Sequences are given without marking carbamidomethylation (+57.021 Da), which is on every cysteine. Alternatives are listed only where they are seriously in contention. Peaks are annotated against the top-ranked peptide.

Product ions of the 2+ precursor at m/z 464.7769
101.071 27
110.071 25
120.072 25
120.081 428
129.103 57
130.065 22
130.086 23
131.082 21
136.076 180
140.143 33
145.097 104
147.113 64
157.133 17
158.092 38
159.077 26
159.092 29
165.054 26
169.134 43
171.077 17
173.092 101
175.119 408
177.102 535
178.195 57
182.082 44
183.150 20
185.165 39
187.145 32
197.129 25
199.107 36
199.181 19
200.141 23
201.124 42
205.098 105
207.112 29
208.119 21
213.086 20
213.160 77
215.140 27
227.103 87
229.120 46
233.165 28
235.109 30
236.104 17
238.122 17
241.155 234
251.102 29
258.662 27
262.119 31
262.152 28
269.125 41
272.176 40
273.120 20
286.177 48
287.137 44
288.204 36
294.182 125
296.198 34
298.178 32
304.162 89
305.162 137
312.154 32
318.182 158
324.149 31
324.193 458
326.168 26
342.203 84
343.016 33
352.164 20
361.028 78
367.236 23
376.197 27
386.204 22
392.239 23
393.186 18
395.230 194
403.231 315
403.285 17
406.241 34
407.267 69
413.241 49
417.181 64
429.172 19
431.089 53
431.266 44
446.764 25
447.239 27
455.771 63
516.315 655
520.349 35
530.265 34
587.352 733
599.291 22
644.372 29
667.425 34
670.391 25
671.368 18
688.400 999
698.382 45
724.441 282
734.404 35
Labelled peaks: [(175.119, "y1"), (304.162, "y2"), (403.231, "y3"), (516.315, "y4"), (258.662, "y4^2"), (587.352, "y5"), (294.182, "y5^2"), (688.400, "y6"), (241.155, "b2"), (342.203, "b3"), (413.241, "b4"), (158.092, "y1-NH3"), (287.137, "y2-NH3"), (386.204, "y3-NH3"), (670.391, "y6-H2O"), (671.368, "y6-NH3"), (392.239, "y7-H2O^2"), (324.193, "b3-H2O"), (395.230, "b4-H2O"), (213.160, "a2"), (455.771, "precursor-H2O^2"), (145.097, "int. TA-CO"), (173.092, "int. TA"), (187.145, "int. IT-CO"), (197.129, "int. IT-H2O"), (201.124, "int. VE-CO"), (215.140, "int. IT"), (229.120, "int. VE"), (286.177, "int. ITA")]
Best hit: [Formyl]-VITALVER
Reliability: 0.85
Alternative assignments: none
Calculated monoisotopic mass: 927.5389 Da | Precursor mass error: +0.3 ppm | Explained intensity: 56% | Backbone bonds with an ion: 6 of 7 | Neutral mass: 927.539 Da | Order not shown by the fragments: V1-I2

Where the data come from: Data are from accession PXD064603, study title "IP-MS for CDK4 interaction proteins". Taxon: Homo sapiens. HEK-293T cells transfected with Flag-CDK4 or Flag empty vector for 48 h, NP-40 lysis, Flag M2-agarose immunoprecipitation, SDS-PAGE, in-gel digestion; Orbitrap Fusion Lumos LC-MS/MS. Recorded for this sample: strain: HEK-293T; material: cells; genotype: Flag-CDK4 overexpression; treatment: anti-Flag immunoprecipitation; time: 48 h after transfection; extract: Flag M2-agarose pull-down, SDS-PAGE. Peptides were produced with trypsin as the protease. MS instrument: Orbitrap Fusion Lumos | fragmentation: HCD.